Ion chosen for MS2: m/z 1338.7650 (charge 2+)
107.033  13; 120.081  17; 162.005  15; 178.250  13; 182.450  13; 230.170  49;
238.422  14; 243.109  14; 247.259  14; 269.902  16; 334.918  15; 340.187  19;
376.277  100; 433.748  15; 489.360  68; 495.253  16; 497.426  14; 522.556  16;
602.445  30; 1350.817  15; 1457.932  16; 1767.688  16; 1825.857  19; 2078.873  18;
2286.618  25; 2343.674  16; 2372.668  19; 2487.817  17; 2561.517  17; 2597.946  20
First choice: unassigned
Measured neutral mass: 2675.515 Da

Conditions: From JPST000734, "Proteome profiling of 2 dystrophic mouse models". Sample organism: Mus musculus. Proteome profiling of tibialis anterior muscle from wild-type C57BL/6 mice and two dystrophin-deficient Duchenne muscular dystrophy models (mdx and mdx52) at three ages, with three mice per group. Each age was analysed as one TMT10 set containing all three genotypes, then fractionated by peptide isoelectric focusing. Recorded for this sample: strain: C57BL/6 background; material: tibialis anterior muscle; health: mixed: healthy and Duchenne muscular dystrophy models; time: 80 weeks of age; multiplexed genotypes: wild type, mdx, mdx52 (3 mice each); fraction: IEF fraction 59. Digestion: trypsin. Tandem mass spectra were obtained on Q Exactive by means of HCD fragmentation.